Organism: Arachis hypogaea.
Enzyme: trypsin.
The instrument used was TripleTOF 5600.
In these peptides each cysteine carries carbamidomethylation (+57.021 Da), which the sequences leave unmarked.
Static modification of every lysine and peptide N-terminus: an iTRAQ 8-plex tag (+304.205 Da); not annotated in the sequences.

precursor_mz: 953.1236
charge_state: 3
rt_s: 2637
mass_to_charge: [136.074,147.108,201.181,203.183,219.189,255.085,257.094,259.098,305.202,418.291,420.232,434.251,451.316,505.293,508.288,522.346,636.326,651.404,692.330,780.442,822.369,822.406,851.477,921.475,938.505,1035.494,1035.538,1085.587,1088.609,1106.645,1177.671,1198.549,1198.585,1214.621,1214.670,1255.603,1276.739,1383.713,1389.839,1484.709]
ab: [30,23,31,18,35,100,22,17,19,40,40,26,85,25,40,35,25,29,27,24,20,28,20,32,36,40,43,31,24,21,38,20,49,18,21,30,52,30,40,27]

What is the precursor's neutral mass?
Multiplying (m/z − 1.00728) by 3 gives a neutral mass of 2856.349 Da.

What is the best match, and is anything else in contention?
1) EAMGEVNYGAGFIEFSAEEAK [99%]

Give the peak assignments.
imm Y 136.07, b1 434.25, y1 451.32, b2 505.29, y2 522.35, b3 636.33, y3 651.40, y4 780.44, b5 822.41, y5 851.48, b6 921.48, y6 938.51, b7 1035.49, y7 1085.59, b8 1198.59, y8 1214.62, b9 1255.60